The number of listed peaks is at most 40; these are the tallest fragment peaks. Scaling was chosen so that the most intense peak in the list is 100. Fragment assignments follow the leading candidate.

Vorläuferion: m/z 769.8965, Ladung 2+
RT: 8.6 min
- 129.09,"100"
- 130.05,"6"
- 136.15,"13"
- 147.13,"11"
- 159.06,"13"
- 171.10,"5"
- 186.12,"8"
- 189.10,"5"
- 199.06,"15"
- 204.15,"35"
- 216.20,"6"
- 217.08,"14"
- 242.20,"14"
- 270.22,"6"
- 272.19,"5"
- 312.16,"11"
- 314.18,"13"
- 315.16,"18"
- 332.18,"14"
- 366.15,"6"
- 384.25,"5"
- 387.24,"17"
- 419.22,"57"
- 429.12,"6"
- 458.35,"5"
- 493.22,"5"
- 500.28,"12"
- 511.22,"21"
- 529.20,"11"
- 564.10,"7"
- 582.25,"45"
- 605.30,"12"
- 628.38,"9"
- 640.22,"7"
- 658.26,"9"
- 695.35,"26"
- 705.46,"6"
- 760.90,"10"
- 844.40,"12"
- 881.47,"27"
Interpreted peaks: 129.09: y1-H2O, 136.15: immonium Y, 147.13: y1, 159.06: immonium W, 186.12: y2-H2O, 189.10: a2, 199.06: b2-H2O, 204.15: y2, 217.08: b2, 312.16: b3-H2O, 314.18: y3-H2O, 315.16: y3-NH3, 332.18: y3, 419.22: y4, 458.35: b4, 511.22: b5-H2O, 529.20: b5, 582.25: y5, 605.30: y10^2, 640.22: b6-H2O, 658.26: b6, 695.35: y6, 705.46: y12^2, 760.90: precursor-H2O^2, 844.40: b7, 881.47: y7
Top hit: ESLKAEWLYSQGK
Estimated probability: 0.99
Modified residues: none | Elemental formula: C70H107N17O22 | Calculated monoisotopic mass: 1537.7777 Da | Matched intensity: 83% | Bonds covered: 12 of 12 | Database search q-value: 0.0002 | Measured neutral mass: 1537.778 Da | Order not fixed by the main ion series: none

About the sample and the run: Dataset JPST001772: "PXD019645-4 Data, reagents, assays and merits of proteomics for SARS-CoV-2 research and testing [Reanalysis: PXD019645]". Proteins were digested with trypsin. Mass spectrometer used: Orbitrap Fusion Lumos. MS2 resolution: low (0.5 m/z tolerance).